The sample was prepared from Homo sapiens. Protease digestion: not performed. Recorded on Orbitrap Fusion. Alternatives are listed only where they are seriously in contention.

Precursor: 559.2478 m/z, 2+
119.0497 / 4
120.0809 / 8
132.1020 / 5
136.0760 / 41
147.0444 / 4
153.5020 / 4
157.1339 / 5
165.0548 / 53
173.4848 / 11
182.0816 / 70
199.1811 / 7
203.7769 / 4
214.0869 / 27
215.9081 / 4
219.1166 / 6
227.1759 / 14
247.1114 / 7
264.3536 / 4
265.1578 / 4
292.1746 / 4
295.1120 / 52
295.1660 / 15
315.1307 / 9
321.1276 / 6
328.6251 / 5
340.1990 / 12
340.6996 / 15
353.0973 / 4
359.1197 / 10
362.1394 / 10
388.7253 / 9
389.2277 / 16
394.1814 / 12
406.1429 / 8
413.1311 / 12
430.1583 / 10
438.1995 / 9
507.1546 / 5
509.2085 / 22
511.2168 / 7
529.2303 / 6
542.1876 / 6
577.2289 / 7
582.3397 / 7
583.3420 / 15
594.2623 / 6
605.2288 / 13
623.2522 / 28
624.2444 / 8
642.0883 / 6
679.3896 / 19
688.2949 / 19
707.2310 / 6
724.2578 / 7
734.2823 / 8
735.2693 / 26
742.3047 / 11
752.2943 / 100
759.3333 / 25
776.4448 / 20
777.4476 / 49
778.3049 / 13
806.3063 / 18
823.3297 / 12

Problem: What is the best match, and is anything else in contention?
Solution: FM[Oxidation]VDNEAIY
Reliability: 0.99

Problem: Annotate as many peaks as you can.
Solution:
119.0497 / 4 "?"
120.0809 / 8 "F immonium"
132.1020 / 5 "?"
136.0760 / 41 "Y immonium"
147.0444 / 4 "?"
153.5020 / 4 "?"
157.1339 / 5 "?"
165.0548 / 53 "?"
173.4848 / 11 "?"
182.0816 / 70 "y1"
199.1811 / 7 "?"
203.7769 / 4 "?"
214.0869 / 27 "?"
215.9081 / 4 "?"
219.1166 / 6 "internal-M[Oxidation]V-CO"
227.1759 / 14 "?"
247.1114 / 7 "internal-M[Oxidation]V"
264.3536 / 4 "?"
265.1578 / 4 "?"
292.1746 / 4 "?"
295.1120 / 52 "b2"
295.1660 / 15 "y2"
315.1307 / 9 "internal-NEA"
321.1276 / 6 "?"
328.6251 / 5 "?"
340.1990 / 12 "?"
340.6996 / 15 "?"
353.0973 / 4 "?"
359.1197 / 10 "internal-DNE"
362.1394 / 10 "internal-M[Oxidation]VD"
388.7253 / 9 "?"
389.2277 / 16 "?"
394.1814 / 12 "b3"
406.1429 / 8 "?"
413.1311 / 12 "?"
430.1583 / 10 "internal-DNEA"
438.1995 / 9 "?"
507.1546 / 5 "?"
509.2085 / 22 "b4"
511.2168 / 7 "?"
529.2303 / 6 "?"
542.1876 / 6 "?"
577.2289 / 7 "?"
582.3397 / 7 "?"
583.3420 / 15 "?"
594.2623 / 6 "?"
605.2288 / 13 "?"
623.2522 / 28 "b5"
624.2444 / 8 "?"
642.0883 / 6 "?"
679.3896 / 19 "?"
688.2949 / 19 "b6-CH4SO"
707.2310 / 6 "?"
724.2578 / 7 "?"
734.2823 / 8 "b6-H2O"
735.2693 / 26 "b6-NH3"
742.3047 / 11 "?"
752.2943 / 100 "b6"
759.3333 / 25 "b7-CH4SO"
776.4448 / 20 "?"
777.4476 / 49 "?"
778.3049 / 13 "?"
806.3063 / 18 "b7-NH3"
823.3297 / 12 "b7"